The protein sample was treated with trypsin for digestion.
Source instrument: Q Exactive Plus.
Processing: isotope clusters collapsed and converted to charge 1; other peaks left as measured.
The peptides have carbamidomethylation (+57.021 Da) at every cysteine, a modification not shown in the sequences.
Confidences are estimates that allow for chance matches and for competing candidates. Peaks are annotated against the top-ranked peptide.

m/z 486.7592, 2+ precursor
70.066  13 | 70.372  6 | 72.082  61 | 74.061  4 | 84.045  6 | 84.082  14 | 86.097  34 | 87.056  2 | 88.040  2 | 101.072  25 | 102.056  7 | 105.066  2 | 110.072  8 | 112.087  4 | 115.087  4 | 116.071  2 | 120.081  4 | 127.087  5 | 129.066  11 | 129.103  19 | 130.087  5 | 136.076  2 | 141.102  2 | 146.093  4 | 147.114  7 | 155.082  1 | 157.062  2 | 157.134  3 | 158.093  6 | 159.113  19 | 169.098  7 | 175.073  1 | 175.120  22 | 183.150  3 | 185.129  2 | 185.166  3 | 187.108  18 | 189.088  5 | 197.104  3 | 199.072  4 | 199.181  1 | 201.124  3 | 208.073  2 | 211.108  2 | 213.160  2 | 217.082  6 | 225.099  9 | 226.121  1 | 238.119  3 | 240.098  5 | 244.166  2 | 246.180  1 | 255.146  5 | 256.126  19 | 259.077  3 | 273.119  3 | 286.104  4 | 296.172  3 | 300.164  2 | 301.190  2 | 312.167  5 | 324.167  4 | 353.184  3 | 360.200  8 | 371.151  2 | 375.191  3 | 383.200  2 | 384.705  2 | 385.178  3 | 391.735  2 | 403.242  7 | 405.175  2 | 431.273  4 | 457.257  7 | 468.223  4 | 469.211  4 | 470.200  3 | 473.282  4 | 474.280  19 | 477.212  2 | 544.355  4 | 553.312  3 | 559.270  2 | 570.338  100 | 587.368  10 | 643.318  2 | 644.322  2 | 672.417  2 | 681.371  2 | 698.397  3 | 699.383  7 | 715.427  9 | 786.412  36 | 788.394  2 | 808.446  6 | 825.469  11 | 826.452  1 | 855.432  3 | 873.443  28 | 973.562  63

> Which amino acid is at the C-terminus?
Arginine, written R.

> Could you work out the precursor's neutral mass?
971.504 Da. Working: subtract the proton mass 1.00728 from the m/z, then multiply by 2.

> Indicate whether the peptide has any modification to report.
No, there is none to report.

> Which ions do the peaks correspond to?
y5 570.338, Imm-V 72.082, y7 786.412, Imm-L/I 86.097, y8 873.443, Imm-Q 101.072, y1 175.120, a2 159.113, b2 187.108, Imm-P 70.066, y3 360.200, y6 699.383, Imm-E 102.056, b2-H2O 169.098, Imm-E-H2O 84.045, internal-SE 217.082, y1-NH3 158.093, internal-SE-CO 189.088, y4 473.282, internal-SE-H2O 199.072, Imm-R-NH3 112.087, y5-NH3 553.312, b4-H2O 385.178, y8-H2O 855.432, y7-H2O++ 384.705, y6-H2O 681.371, internal-SS-H2O 157.062, internal-SS 175.073

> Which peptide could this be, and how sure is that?
VSSEPIGQR, probability 0.99

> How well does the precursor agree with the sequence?
By calculation the m/z is 486.7591, which means an error of +0.2 ppm.